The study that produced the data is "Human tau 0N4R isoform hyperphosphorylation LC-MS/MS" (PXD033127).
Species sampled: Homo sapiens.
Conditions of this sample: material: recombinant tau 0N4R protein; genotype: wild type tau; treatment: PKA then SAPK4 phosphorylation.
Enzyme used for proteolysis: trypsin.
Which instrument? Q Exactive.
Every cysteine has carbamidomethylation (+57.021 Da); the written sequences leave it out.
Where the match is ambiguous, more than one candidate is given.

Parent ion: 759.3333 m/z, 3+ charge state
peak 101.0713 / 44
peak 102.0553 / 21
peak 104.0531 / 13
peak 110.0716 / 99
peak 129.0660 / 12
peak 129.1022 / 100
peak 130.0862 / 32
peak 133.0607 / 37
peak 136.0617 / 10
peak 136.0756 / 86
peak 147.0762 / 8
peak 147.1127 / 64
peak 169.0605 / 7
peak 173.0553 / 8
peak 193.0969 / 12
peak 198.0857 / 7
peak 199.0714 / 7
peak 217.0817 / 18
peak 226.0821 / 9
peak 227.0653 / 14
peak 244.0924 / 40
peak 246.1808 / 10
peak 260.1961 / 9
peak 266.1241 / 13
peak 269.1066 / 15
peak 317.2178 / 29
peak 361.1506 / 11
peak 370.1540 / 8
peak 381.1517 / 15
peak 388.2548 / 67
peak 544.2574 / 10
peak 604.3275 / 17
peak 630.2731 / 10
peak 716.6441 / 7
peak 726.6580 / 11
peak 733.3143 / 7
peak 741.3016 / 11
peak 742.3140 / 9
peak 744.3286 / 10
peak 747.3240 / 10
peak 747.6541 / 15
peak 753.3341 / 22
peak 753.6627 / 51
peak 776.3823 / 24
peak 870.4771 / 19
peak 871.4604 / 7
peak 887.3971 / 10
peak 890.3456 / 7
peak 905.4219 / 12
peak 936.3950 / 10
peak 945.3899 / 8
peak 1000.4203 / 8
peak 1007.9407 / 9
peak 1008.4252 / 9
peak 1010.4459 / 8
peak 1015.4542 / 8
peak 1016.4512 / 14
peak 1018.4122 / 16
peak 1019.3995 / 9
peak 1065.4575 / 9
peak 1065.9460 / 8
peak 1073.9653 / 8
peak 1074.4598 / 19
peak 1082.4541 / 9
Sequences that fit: {"KD[-18.0106]QGGYTMHQDQEGDTDAGLK": "15%", "KDQGGYTMHQD[-18.0106]QEGDTDAGLK": "15%", "KDQGGYT[-18.0106]MHQDQEGDTDAGLK": "5%", "other": "65%"}
The site of the modification is ambiguous.
Marked peaks (first sequence):
147.11	y1
260.20	y2
317.22	y3
388.25	y4
604.33	y6
776.38	y8
905.42	y9
1074.46	y20++
1000.42	b9
1065.46	b20++
129.10	y1-H2O
130.09	y1-NH3
887.40	y9-H2O
1015.45	y10-H2O
1016.45	y10-NH3
630.27	y12-NH3++
1065.95	y20-NH3++
753.33	p-H2O+++
753.66	p-NH3+++
129.07	internal-AG
173.06	internal-GD
198.09	internal-D[-18.0106]Q-CO
199.07	internal-DT-H2O
217.08	internal-DT
226.08	internal-D[-18.0106]Q
244.09	internal-QD
266.12	internal-HQ
269.11	internal-MH
370.15	internal-TMH
381.15	internal-HQD
101.07	imm. Q
102.06	imm. E
104.05	imm. M
110.07	imm. H
136.08	imm. Y